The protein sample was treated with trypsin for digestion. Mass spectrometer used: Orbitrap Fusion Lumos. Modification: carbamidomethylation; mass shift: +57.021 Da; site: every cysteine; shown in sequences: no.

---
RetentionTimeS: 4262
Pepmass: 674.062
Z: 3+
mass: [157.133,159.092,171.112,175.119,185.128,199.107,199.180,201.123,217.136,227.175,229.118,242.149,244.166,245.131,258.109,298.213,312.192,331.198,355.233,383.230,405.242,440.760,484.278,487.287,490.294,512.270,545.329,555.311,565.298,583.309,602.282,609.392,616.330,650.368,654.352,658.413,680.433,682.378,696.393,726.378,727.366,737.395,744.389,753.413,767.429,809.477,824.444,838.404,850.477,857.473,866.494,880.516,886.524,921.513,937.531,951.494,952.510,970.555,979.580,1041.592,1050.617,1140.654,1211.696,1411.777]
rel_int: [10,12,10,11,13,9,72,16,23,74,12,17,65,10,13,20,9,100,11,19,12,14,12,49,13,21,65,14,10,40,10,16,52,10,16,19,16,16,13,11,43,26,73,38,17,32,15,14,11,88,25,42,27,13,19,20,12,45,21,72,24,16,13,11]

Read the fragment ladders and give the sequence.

For precursor m/z 674.062 and charge 3+: neutral mass 2019.164 Da.

y series read C-terminus first; origin at water plus a proton (19.018):
y2 244.166: +225.148 = a mass that would fit K + P
y3 331.198: +87.032 = S
y? 487.287: +156.089 = a mass that would fit R, or G + V
y? 616.330: +129.043 = E
y? 744.389: +128.059 = Q
y? 857.473: +113.084 = L/I
y? 970.555: +113.082 = L/I
y? 1041.592: +71.037 = A
y? 1140.654: +99.062 = V
y? 1211.696: +71.042 = A
y? 1411.777: +200.081 = a mass that would fit A + E
Subtract the last y ion from the whole peptide (MH+): 608.39 = residues left unassigned

From the N-terminus, the b series, with one proton (1.007) as its origin:
b2 227.175: +226.168 = perhaps L/I + L/I
b3 298.213: +71.038 = A
b? 609.392: +311.179 = residues left unassigned
b? 680.433: +71.041 = A
b? 809.477: +129.044 = E
b? 880.516: +71.039 = A
b? 979.580: +99.064 = V
b? 1050.617: +71.037 = A

Sequence with mass gaps: {226.168}A{311.179}AEAVALLQE{156.089}S{225.148}. Each L may be isoleucine.

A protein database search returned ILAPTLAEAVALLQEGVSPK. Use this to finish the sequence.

226.168 = IL (calculated 226.168)
311.179 = PTL (calculated 311.185)
156.089 = GV (calculated 156.090)
225.148 = PK (calculated 225.148)
Total: 2019.162 Da calculated, 2019.164 Da from the precursor.

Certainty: 99%
Fragment assignments:
157.13	internal LA-CO
171.11	internal AV
185.13	internal LA
199.11	internal PT
199.18	a2
227.18	b2
242.15	internal LQ
244.17	y2
258.11	internal QE
298.21	b3
312.19	internal PTL
331.20	y3
355.23	internal LLQ
383.23	internal LAPT
484.28	internal LLQE
487.29	y5
512.27	internal PTLAE
583.31	internal PTLAEA
609.39	b6
616.33	y6
680.43	b7
726.38	y7-H2O
727.37	y7-NH3
744.39	y7
809.48	b8
857.47	y8
880.52	b9
970.56	y9
979.58	b10
1041.59	y10
1050.62	b11
1140.65	y11
1211.70	y12
1411.78	y14